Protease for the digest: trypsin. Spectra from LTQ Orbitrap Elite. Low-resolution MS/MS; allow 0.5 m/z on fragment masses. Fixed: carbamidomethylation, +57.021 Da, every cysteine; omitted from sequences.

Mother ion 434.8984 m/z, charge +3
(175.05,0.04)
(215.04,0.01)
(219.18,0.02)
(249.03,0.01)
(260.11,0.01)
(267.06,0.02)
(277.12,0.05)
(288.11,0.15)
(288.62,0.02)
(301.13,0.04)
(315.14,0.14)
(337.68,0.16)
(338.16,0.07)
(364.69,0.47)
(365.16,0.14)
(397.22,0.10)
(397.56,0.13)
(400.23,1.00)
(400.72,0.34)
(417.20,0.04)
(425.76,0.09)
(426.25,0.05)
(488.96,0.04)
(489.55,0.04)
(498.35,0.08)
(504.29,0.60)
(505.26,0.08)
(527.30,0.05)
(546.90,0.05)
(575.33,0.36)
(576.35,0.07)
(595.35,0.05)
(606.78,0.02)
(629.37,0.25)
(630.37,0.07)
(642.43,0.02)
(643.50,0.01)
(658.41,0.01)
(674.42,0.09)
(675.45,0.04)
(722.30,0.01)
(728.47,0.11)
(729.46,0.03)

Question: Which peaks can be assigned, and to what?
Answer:
  504.29 y4
  575.33 y5
  674.42 y6
  337.68 y6++
  498.35 b4
  629.37 b5
  728.47 b6
  364.69 b6++
  400.23 b7++
  288.11 b2 or y5++
  315.14 b5++ or y2-H2O
  505.26 y4 M+1
  576.35 y5 M+1
  630.37 b5 M+1
  675.45 y6 M+1
  729.46 b6 M+1

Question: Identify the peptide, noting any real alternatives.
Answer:
#1 MRPIMVAGNWK | 99%